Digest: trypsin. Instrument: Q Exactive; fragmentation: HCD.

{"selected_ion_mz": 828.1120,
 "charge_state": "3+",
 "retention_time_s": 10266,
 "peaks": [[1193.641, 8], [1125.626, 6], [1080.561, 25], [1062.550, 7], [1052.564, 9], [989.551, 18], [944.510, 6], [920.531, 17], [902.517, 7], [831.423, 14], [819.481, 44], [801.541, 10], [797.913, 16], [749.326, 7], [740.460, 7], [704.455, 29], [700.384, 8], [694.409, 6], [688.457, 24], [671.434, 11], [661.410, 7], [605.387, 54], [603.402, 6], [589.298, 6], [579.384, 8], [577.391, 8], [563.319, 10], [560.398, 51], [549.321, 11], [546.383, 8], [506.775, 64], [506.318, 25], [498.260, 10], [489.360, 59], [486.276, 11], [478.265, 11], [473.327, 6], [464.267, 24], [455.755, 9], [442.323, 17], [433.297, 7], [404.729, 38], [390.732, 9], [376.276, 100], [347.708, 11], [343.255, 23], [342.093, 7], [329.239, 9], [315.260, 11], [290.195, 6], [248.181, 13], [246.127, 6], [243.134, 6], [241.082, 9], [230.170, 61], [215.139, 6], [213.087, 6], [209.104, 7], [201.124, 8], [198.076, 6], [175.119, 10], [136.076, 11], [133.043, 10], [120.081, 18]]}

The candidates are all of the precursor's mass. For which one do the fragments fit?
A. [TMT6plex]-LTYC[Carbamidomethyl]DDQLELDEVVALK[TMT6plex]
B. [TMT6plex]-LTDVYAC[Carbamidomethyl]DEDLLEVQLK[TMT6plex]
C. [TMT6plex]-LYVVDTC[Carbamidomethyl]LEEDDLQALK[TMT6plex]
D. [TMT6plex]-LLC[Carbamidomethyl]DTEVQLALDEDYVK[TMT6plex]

(C)
Looking at matched b and y ions, we get 4 for A, 4 for B, 13 for C and 2 for D.

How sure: confident, 99%
Marked peaks: 376.276 y1; 230.170 intact tag; 489.360 y2; 605.387 b3; 560.398 y3; 819.481 b5; 704.455 b4; 1080.561 b7; 506.318 b2; 688.457 y4; 343.255 b1; 920.531 b6; 671.434 y4-NH3; 315.260 a1; 136.076 Y immonium; 133.043 C(cam) immonium; 801.541 y5; 1052.564 a7; 1193.641 b8; 577.391 a3; 1062.550 b7-H2O; 902.517 b6-H2O; 215.139 int LE-CO; 243.134 int LE